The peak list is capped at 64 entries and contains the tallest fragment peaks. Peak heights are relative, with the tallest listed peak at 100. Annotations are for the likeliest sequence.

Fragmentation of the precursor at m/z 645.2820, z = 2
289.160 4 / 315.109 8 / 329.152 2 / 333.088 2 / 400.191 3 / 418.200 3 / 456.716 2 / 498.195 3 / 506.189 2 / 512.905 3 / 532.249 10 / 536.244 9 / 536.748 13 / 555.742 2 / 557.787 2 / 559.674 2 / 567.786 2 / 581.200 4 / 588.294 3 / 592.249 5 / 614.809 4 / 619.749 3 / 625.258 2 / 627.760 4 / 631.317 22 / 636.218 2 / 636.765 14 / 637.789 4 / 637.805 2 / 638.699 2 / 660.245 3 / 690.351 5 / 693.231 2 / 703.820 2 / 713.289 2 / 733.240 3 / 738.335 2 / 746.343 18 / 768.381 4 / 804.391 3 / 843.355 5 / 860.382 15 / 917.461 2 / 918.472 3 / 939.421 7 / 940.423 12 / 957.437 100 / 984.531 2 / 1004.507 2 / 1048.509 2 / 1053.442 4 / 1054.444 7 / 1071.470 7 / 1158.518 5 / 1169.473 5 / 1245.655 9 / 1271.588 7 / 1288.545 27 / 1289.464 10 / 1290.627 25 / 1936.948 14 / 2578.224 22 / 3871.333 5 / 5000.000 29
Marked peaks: {"289.16": "y2", "418.20": "y3", "532.25": "y4", "631.32": "y5", "746.34": "y6", "860.38": "y7", "957.44": "y8", "1071.47": "y9", "536.24": "y9++", "400.19": "y3-H2O", "843.36": "y7-NH3", "939.42": "y8-H2O", "940.42": "y8-NH3", "1054.44": "y9-NH3", "315.11": "b3-H2O", "636.77": "p-NH3++"}
Proposed sequence: M(+15.99)ANPNDVNENR - secure
Modified residues: oxidation on M1 | Chemical formula: C49H80N18O21S | Monoisotopic mass: 1288.5466 Da | Mass error: +2.2 ppm | Bond coverage: 8 of 10 | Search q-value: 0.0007 | Measured neutral mass: 1288.549 Da | Order not shown by the fragments: M1-A2, N10-R11

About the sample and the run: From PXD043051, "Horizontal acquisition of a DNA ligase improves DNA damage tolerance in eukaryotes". Derived from Adineta vaga. Experimental condition: material: whole animal soluble protein extract. The digest was prepared with trypsin. Instrument = timsTOF Pro.